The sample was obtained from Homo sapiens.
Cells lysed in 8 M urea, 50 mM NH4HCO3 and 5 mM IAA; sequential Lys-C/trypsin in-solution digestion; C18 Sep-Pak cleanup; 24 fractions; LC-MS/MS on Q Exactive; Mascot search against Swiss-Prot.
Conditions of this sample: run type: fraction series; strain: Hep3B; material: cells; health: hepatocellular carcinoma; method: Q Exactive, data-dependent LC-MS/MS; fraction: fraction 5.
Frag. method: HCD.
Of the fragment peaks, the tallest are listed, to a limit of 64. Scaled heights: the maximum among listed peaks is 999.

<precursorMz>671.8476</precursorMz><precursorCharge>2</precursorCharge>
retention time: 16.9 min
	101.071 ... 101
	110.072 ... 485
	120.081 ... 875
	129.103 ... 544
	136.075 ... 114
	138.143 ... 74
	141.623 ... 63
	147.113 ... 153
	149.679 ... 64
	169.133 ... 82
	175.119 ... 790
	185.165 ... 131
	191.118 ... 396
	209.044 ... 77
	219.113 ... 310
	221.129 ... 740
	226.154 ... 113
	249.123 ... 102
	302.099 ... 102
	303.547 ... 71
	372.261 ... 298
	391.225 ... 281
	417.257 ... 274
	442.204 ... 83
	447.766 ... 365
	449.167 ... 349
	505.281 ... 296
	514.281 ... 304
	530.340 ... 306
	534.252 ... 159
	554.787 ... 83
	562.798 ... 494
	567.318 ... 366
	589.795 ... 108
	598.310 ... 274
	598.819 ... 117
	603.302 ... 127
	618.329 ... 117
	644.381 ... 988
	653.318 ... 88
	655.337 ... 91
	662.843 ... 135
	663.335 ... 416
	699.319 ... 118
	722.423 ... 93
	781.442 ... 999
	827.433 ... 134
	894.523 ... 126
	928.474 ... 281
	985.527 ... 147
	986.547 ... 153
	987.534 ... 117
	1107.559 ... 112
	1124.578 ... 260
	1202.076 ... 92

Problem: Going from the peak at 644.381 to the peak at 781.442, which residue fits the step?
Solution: The spacing comes out at 137.061. That corresponds to histidine (H), residue mass 137.059.

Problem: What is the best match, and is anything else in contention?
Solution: FADDLHNLNKR [0.99]

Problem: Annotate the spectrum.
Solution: 175.12 (y1+) | 417.26 (y3+) | 530.34 (y4+) | 644.38 (y5+) | 781.44 (y6+) | 391.23 (y6++) | 894.52 (y7+) | 447.77 (y7++) | 505.28 (y8++) | 1124.58 (y9+) | 562.80 (y9++) | 598.31 (y10++) | 219.11 (b2+) | 449.17 (b4+) | 1107.56 (y9-NH3+) | 589.80 (y10-NH3++) | 191.12 (a2+) | 662.84 (precursor-H2O++) | 663.34 (precursor-NH3++) | 302.10 (internal ADD) | 110.07 (immonium H) | 120.08 (immonium F)

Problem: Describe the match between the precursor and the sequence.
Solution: The calculated m/z comes out at 671.8468, for an error of +1.3 ppm.